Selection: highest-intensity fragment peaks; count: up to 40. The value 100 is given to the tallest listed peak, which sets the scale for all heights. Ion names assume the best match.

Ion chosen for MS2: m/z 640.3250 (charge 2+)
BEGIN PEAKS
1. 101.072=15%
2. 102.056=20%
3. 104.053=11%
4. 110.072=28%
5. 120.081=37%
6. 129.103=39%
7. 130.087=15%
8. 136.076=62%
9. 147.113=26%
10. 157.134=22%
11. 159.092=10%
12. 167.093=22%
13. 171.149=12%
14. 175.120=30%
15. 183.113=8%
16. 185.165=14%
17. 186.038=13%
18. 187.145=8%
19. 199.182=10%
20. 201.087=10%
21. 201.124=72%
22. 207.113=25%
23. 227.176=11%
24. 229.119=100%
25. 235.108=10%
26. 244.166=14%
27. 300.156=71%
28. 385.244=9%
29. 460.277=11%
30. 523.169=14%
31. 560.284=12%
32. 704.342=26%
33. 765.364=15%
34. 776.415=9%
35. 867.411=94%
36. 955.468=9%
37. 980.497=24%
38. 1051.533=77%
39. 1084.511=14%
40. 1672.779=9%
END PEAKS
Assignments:
147.113 y1
460.277 y4
704.342 y6
867.411 y7
980.497 y8
1051.533 y9
229.119 b2
300.156 b3
129.103 y1-H2O
130.087 y1-NH3
201.124 a2
201.087 EA internal
523.169 YEDD internal
102.056 Imm-E
136.076 Imm-Y
Proposed sequence: VEAIYEDDVVK
Posterior probability: 0.99
Other possibilities: none close
Calculated mass: 1278.6343 Da; Mass error: +0.9 ppm; Intensity explained: 64%; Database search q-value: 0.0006; Protein match: Uncharacterized protein (Tb09.160.1310, Q38FQ5); Location: 399-409; Protein's organism: Trypanosoma brucei; Precursor neutral mass: 1278.635 Da

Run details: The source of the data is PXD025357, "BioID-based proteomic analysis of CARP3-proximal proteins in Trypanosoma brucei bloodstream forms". Sample organism: Trypanosoma brucei. Sample details: material: cells; time: bloodstream form. Enzyme: trypsin. The measurements were made on Q Exactive. The software merged each recognised isotope cluster into one peak at charge 1.